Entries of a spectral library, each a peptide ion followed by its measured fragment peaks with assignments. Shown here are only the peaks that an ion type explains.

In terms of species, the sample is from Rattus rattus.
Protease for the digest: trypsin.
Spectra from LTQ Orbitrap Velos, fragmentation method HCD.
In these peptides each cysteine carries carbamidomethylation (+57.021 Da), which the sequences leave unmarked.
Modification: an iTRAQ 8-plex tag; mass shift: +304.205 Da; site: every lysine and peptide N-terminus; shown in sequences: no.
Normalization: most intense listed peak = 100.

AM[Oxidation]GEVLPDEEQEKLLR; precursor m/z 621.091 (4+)
102.055 [17] (E immonium)
175.119 [30] (y1)
185.092 [8] (internal-PD-CO)
187.071 [18] (internal-GE)
213.087 [15] (internal-PD)
288.203 [9] (y2)
305.210 [16] (cleaved tag)
342.130 [9] (internal-PDE)
376.247 [54] (b1)
401.288 [8] (y3)
417.295 [6] (y4 2+)
459.284 [7] (b2-CH4SO)
520.955 [12] (y10 3+)
523.282 [31] (b2)
545.846 [9] (y6 2+)
580.303 [27] (b3)
581.315 [8] (b3 13C)
610.364 [10] (y7 2+)
645.348 [31] (b4-CH4SO)
665.885 [8] (y8-H2O 2+)
674.889 [33] (y8 2+)
681.347 [9] (a4)
709.346 [86] (b4)
732.402 [26] (y9 2+)
744.417 [15] (b5-CH4SO)
780.419 [15] (a5)
780.929 [100] (y10 2+)
808.415 [57] (b5)
833.589 [6] (y4)
837.471 [18] (y11 2+)
887.005 [9] (y12 2+)
921.499 [9] (b6)
Probability: 99%

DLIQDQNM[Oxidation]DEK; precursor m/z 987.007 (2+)
305.209 [2] (cleaved tag)
420.236 [100] (b1)
451.316 [7] (y1)
505.325 [13] (a2)
533.320 [32] (b2)
562.350 [2] (y2-H2O)
580.359 [4] (y2)
618.409 [6] (a3)
646.404 [12] (b3)
774.461 [6] (b4)
889.488 [9] (b5)
Probability: 99%